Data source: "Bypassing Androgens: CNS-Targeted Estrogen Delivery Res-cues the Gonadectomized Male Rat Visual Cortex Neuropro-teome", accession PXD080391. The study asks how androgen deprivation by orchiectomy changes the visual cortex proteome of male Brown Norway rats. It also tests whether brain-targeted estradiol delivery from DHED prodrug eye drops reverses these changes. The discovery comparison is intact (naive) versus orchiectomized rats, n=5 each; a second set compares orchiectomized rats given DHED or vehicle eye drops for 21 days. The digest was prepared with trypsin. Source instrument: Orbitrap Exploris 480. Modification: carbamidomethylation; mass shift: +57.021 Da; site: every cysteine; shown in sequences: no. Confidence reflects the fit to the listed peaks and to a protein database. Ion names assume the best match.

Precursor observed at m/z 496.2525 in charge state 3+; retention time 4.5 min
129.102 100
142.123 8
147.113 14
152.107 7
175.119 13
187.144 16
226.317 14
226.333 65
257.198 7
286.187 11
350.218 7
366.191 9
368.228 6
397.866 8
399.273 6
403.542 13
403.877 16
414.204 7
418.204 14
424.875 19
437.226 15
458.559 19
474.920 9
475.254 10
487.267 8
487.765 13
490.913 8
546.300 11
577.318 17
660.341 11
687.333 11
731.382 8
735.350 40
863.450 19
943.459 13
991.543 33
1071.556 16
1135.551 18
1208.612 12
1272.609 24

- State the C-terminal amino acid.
  Arginine, written R.

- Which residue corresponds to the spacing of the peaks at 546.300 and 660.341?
  The step is 114.041; asparagine (N) has residue mass 114.043 and matches it.

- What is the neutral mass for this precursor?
  1485.736 Da = 3 × (m/z − 1.00728).

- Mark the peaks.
  175.119 y1; 418.204 y3; 546.300 y4; 660.341 y5; 731.382 y6; 366.191 y6^2; 1135.551 y9; 1272.609 y10; 424.875 y10^3; 687.333 y11^2; 458.559 y11^3; 414.204 b7^2; 943.459 y8-CH4SO; 1071.556 y9-CH4SO; 1208.612 y10-CH4SO; 187.144 a2; 474.920 precursor-CH4SO^3; 475.254 precursor-CH4SO^3 iso1

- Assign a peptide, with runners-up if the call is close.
  LTHKM[+15.9949]EANKENR (firm, 99%)